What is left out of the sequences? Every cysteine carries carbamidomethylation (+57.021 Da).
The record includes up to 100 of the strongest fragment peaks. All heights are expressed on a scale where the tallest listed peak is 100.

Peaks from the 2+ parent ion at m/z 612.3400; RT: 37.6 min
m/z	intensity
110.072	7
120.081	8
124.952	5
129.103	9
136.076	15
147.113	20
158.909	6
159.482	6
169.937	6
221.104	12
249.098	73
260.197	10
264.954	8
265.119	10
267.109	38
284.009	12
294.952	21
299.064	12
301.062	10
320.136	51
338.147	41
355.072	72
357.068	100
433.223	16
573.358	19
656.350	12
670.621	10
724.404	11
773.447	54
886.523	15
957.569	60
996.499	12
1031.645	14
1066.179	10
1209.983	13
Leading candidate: EHALAQ(deam)AELLK
Probability: 0.90
Not ruled out: n/a
Error: +7.9 ppm
Protein match: Secretory carrier-associated membrane protein 1 (SCAMP1, O15126)
Protein positions: 79-89
Residues the ladder does not order: E1-H2, A5-Q6, A7-L9
Assigned peaks: 249.098 b2-H2O, 957.569 y9, 773.447 y7, 320.136 b3-H2O, 338.147 b3, 267.109 b2, 147.113 y1, 573.358 y5, 433.223 b4-H2O, 886.523 y8, 260.197 y2, 129.103 y1-H2O, 110.072 imm(H)

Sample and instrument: Organism: Homo sapiens. Proteins were proteolysed with trypsin. The data were collected using HCD fragmentation.